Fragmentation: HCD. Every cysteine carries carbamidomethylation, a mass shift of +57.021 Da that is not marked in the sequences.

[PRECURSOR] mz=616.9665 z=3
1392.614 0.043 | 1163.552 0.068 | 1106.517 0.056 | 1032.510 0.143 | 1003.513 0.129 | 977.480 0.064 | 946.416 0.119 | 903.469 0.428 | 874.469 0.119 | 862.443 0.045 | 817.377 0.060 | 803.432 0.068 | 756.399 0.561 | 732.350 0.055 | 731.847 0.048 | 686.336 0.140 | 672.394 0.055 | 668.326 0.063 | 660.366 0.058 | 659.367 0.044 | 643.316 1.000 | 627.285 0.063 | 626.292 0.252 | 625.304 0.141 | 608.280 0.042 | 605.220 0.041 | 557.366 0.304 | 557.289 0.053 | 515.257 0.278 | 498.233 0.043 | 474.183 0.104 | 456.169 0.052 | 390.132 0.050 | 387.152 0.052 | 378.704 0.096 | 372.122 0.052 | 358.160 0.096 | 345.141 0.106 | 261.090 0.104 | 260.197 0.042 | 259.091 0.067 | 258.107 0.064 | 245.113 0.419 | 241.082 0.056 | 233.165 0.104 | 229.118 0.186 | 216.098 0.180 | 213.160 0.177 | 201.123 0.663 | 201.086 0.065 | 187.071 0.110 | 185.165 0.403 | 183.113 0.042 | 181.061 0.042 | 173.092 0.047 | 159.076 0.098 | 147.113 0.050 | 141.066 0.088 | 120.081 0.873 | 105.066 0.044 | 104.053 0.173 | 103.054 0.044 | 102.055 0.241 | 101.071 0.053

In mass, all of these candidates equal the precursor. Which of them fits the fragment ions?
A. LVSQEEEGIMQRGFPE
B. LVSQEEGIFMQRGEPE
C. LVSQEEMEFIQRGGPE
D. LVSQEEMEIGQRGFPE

C fits best. Totals of matched b and y ions: 6 for A, 7 for B, 13 for C and 9 for D.

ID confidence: 99%
Explained peaks: y2 (245.11), y5 (515.26), y6 (643.32), y7 (756.40), y7++ (378.70), y8 (903.47), y9 (1032.51), y10 (1163.55), b2 (213.16), b5 (557.29), b6 (686.34), b7 (817.38), b8 (946.42), y5-NH3 (498.23), y6-H2O (625.30), y6-NH3 (626.29), b6-H2O (668.33), a2 (185.17), internal-SQ (216.10), internal-EE-H2O (241.08), internal-QE (258.11), internal-EE (259.09), internal-EM (261.09), internal-SQE (345.14), internal-EEM-H2O (372.12), internal-QEE (387.15), internal-EEM (390.13), internal-SQEE (474.18), immonium Q (101.07), immonium E (102.06), immonium M (104.05), immonium F (120.08)